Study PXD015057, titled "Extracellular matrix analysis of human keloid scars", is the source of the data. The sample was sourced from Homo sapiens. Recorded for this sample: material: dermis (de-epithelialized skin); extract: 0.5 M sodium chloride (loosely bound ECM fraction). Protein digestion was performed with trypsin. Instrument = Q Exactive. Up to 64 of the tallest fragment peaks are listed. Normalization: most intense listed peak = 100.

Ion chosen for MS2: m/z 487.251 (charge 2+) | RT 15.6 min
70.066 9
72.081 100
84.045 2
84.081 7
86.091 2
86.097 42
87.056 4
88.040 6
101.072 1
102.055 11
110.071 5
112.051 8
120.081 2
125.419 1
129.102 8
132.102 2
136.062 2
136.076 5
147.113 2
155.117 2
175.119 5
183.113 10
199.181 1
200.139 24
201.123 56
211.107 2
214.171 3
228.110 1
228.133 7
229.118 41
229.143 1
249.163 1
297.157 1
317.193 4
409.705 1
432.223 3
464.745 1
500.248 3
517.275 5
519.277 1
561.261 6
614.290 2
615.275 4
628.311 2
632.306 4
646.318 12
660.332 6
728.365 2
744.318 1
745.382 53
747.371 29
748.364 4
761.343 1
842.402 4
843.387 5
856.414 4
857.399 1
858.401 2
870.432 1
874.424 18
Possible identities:
- VEALEQER	0.80
- VELAEQER	0.15
Precursor neutral mass: 972.487 Da
Interpreted peaks under the best match:
70.066 9 n/a
72.081 100 V immonium
84.045 2 E-H2O immonium
84.081 7 n/a
86.091 2 n/a
86.097 42 L/I immonium
87.056 4 n/a
88.040 6 n/a
101.072 1 Q immonium
102.055 11 E immonium
110.071 5 n/a
112.051 8 n/a
120.081 2 n/a
125.419 1 n/a
129.102 8 n/a
132.102 2 n/a
136.062 2 n/a
136.076 5 n/a
147.113 2 n/a
155.117 2 n/a
175.119 5 y1
183.113 10 n/a
199.181 1 n/a
200.139 24 n/a
201.123 56 a2
211.107 2 b2-H2O
214.171 3 n/a
228.110 1 n/a
228.133 7 n/a
229.118 41 b2
229.143 1 n/a
249.163 1 n/a
297.157 1 n/a
317.193 4 n/a
409.705 1 n/a
432.223 3 y3
464.745 1 n/a
500.248 3 n/a
517.275 5 n/a
519.277 1 n/a
561.261 6 y4
614.290 2 n/a
615.275 4 n/a
628.311 2 n/a
632.306 4 n/a
646.318 12 n/a
660.332 6 n/a
728.365 2 n/a
744.318 1 n/a
745.382 53 y6
747.371 29 n/a
748.364 4 n/a
761.343 1 n/a
842.402 4 n/a
843.387 5 n/a
856.414 4 y7-H2O
857.399 1 y7-NH3
858.401 2 n/a
870.432 1 n/a
874.424 18 y7